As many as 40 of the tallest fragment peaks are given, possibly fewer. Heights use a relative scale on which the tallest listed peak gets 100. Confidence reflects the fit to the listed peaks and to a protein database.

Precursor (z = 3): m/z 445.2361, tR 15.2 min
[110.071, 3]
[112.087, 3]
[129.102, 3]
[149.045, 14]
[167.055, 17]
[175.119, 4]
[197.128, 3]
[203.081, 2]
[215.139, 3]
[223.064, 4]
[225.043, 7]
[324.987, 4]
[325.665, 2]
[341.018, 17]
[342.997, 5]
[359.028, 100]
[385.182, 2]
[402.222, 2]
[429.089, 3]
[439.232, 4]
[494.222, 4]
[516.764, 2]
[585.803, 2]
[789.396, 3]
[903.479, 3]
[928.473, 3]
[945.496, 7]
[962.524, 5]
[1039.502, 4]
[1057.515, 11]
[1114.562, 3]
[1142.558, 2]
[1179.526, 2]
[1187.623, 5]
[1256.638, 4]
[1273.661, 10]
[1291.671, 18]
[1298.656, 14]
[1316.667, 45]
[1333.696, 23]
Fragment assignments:
175.119	y1
494.222	y4
325.665	y5 2+
962.524	y7
402.222	y9 3+
789.396	y6-NH3
945.496	y7-NH3
1187.623	y9-NH3
1142.558	b9-NH3
215.139	a2
439.232	prec-H2O 3+
1333.696	prec
112.087	Imm-R-NH3
Match: EIERRRGMMR
Match confidence: probable
Mods: none | Matched intensity: 18% | Bonds covered: 5 of 9 | Residues the ladder does not order: I2-E3, G7-M9

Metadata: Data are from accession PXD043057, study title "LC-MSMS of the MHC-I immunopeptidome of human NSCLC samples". Sample origin: Homo sapiens. No protease step here; the peptides were measured undigested. The instrument used was orbitrap.